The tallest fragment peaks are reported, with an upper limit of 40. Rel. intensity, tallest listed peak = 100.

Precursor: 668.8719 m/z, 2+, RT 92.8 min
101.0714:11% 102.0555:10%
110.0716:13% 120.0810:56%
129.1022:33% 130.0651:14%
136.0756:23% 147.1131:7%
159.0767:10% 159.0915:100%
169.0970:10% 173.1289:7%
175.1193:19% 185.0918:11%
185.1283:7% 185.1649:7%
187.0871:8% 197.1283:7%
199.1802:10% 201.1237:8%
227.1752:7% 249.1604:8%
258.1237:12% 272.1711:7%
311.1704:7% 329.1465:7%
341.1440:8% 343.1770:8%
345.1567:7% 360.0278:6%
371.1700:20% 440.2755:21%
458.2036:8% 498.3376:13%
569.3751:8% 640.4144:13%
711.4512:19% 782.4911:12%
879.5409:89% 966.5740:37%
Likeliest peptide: (+42.01)-AAWSPAAAAPLLR, 99%
Modified residues: acetylation on the N-terminus
Molecular formula: C62H97N17O16
Calculated monoisotopic mass: 1335.7299 Da
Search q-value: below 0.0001
Protein's organism: Homo sapiens
Explained peaks:
101.0714:11%(?) 102.0555:10%(?)
110.0716:13%(?) 120.0810:56%(?)
129.1022:33%(?) 130.0651:14%(?)
136.0756:23%(?) 147.1131:7%(?)
159.0767:10%(?) 159.0915:100%(imm W)
169.0970:10%(internal-PA) 173.1289:7%(?)
175.1193:19%(y1) 185.0918:11%(b2)
185.1283:7%(?) 185.1649:7%(?)
187.0871:8%(?) 197.1283:7%(?)
199.1802:10%(internal-LL-28) 201.1237:8%(?)
227.1752:7%(internal-LL) 249.1604:8%(?)
258.1237:12%(internal-AW) 272.1711:7%(?)
311.1704:7%(internal-PAAA) 329.1465:7%(?)
341.1440:8%(?) 343.1770:8%(a3)
345.1567:7%(internal-AWS) 360.0278:6%(?)
371.1700:20%(b3) 440.2755:21%(y9^2)
458.2036:8%(b4) 498.3376:13%(y4)
569.3751:8%(y5) 640.4144:13%(y6)
711.4512:19%(y7) 782.4911:12%(y8)
879.5409:89%(y9) 966.5740:37%(y10)

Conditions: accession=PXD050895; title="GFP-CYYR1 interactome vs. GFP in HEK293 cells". The sample was obtained from Homo sapiens. The digesting enzyme was trypsin. Note that the data were acquired on Q Exactive HF-X with HCD fragmentation.